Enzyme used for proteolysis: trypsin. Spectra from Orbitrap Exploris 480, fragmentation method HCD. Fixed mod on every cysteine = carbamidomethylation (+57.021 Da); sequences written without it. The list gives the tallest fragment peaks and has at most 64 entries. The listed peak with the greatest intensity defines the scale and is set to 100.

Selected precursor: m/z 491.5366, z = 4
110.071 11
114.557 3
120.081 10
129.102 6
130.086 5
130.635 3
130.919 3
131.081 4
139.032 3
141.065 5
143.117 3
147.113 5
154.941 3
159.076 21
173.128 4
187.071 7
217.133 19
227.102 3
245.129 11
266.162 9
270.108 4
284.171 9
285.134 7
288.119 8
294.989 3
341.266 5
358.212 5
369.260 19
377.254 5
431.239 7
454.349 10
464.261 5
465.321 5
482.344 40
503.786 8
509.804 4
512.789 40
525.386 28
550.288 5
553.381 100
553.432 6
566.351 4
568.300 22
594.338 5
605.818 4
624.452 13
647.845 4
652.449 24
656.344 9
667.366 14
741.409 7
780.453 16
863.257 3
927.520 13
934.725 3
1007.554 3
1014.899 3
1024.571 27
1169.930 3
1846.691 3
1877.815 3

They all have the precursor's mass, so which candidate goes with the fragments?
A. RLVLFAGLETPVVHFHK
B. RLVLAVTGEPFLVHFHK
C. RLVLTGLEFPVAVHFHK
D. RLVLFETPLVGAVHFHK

B; RLVLAVTGEPFLVHFHK. b and y ions with a match: 8 for A, 17 for B, 10 for C and 8 for D.

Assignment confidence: almost certain, 99%
Identified fragments: 553.381 = b5; 512.789 = y8^2+; 482.344 = b4; 525.386 = a5; 1024.571 = y8; 652.449 = b6; 568.300 = y4; 159.076 = int(TG); 217.133 = int(PF-28); 369.260 = b3; 780.453 = y6; 667.366 = y5; 624.452 = a6; 927.520 = y7; 110.071 = Imm-H; 245.129 = int(PF); 120.081 = Imm-F; 454.349 = a4; 656.344 = y11^2+; 284.171 = y2; 266.162 = y2-18; 288.119 = int(TGE); 285.134 = int(HF); 741.409 = int(PFLVHF); 431.239 = y3; 187.071 = int(GE); 129.102 = y1-18; 358.212 = int(PFL); 550.288 = y4-18; 341.266 = a3; 147.113 = y1; 464.261 = y7^2+; 377.254 = b7^2+; 594.338 = int(PFLVH); 130.086 = y1-17; 141.065 = int(TG-18); 465.321 = b4-17; 509.804 = b10-18^2+; 131.081 = int(TG-28); 270.108 = int(TGE-18); 605.818 = y10^2+; 227.102 = int(EP)